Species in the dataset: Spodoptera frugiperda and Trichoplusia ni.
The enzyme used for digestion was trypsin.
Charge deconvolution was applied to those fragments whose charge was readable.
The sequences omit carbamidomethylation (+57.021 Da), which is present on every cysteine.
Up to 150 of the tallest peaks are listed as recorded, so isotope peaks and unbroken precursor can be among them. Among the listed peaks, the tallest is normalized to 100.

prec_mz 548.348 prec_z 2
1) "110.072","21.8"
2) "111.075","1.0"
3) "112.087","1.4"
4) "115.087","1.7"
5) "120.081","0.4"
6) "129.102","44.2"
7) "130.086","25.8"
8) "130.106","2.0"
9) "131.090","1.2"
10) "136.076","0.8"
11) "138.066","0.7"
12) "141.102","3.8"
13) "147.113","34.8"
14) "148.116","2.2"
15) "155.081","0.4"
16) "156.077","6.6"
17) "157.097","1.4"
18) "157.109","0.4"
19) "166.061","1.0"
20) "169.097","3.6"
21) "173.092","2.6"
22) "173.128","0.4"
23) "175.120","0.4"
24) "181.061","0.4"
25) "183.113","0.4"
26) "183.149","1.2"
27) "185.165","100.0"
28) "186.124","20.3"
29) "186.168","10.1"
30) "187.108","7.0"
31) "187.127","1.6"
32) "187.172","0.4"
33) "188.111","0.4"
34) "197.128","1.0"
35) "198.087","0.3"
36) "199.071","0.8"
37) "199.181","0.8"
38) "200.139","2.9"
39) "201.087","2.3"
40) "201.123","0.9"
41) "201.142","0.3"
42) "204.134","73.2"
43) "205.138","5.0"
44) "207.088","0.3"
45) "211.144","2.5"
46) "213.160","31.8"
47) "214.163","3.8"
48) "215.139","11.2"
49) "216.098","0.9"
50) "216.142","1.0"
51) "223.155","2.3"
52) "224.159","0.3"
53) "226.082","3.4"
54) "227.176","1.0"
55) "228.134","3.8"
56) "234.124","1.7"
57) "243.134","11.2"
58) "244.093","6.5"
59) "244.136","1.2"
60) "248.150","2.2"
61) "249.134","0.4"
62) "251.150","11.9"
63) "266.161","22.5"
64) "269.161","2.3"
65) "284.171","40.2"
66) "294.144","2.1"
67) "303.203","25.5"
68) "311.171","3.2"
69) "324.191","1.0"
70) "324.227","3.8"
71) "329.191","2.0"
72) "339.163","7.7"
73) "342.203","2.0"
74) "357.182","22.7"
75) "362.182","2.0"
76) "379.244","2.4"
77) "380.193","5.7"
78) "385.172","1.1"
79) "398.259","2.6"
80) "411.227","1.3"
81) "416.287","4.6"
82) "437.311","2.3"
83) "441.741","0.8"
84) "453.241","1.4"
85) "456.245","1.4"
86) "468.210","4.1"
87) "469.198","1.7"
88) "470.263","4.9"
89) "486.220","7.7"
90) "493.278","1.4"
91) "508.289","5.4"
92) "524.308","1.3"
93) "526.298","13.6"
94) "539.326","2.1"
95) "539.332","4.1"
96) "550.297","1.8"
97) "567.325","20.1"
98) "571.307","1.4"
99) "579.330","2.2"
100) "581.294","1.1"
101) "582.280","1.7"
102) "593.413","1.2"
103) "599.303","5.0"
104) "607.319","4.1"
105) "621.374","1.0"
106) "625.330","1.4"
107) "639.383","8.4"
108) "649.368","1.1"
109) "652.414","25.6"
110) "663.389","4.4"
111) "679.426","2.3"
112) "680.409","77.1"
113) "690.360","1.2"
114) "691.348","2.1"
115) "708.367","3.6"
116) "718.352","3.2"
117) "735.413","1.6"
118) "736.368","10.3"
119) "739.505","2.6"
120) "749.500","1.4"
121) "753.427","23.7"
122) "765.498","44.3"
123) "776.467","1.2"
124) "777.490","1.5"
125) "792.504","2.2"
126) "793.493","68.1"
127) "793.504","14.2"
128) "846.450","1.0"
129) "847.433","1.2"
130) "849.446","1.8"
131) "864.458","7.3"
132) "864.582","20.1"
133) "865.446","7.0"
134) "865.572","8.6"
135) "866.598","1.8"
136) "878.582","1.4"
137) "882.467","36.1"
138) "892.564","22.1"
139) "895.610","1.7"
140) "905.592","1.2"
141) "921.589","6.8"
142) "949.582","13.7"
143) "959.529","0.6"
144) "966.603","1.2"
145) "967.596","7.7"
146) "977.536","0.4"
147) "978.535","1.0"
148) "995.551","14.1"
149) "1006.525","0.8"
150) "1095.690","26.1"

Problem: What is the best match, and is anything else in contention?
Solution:
#1 AERPLIIVGK | high

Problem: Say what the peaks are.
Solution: imm. R-NH3 112.09 | y1-H2O 129.10 | y1-NH3 130.09 | y1-H2O iso1 130.11 | y1-NH3 iso1 131.09 | y1 147.11 | y1 iso1 148.12 | a2 173.09 | y2-H2O 186.12 | y2-NH3 187.11 | y2-H2O iso1 187.13 | y2-NH3 iso1 188.11 | b2 201.09 | y2 204.13 | y2 iso1 205.14 | y3 303.20 | internal PLI 324.23 | a3 329.19 | y4 416.29 | internal PLII 437.31 | a5 539.33 | b5-NH3 550.30 | b5 567.33 | a6 652.41 | b6-NH3 663.39 | b6 680.41 | y7 739.51 | a7 765.50 | b7-NH3 776.47 | b7 793.49 | y8-NH3 878.58 | b8 892.56 | y8 895.61 | a9 921.59 | b9 949.58 | prec 1095.69

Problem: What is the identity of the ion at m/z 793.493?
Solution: The ion at m/z 793.493 is b7, corresponding to the first 7 residues (AERPLII), charge 1+.

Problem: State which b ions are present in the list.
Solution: b2, b5, b6, b7, b8 and b9.